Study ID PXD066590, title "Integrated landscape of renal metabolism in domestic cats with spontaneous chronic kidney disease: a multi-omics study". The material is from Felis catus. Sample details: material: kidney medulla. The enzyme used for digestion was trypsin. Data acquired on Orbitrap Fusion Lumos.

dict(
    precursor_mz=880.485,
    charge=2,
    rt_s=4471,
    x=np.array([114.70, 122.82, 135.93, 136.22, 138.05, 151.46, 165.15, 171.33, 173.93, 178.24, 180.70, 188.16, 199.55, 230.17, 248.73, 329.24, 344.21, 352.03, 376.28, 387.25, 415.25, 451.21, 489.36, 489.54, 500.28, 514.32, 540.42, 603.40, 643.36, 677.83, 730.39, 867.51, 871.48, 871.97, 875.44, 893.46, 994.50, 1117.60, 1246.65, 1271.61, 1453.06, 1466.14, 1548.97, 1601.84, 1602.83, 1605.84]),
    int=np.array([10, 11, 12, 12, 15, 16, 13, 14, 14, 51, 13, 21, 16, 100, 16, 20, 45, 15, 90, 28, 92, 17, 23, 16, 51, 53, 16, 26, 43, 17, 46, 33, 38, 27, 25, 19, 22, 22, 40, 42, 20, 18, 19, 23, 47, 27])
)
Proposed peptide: [+229.1629]-NAVESYTYNIK[+229.1629] 99%
Elemental formula: C74[13C]8H128N16[15N]2O24
Share of listed intensity explained: 60%
Bond coverage: 10 of 10
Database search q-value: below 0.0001
Measured neutral mass: 1758.955 Da
Order not fixed by the main ion series: none
Marked peaks: y1 (376.28) | y2 (489.36) | y3 (603.40) | y5 (867.51) | y7 (1117.60) | y8 (1246.65) | b1 (344.21) | b2 (415.25) | b3 (514.32) | b4 (643.36) | b5 (730.39) | b6 (893.46) | b7 (994.50) | b9 (1271.61) | b6-H2O (875.44) | a2 (387.25) | prec-H2O(2+) (871.48) | prec-NH3(2+) (871.97) | whole tag (230.17)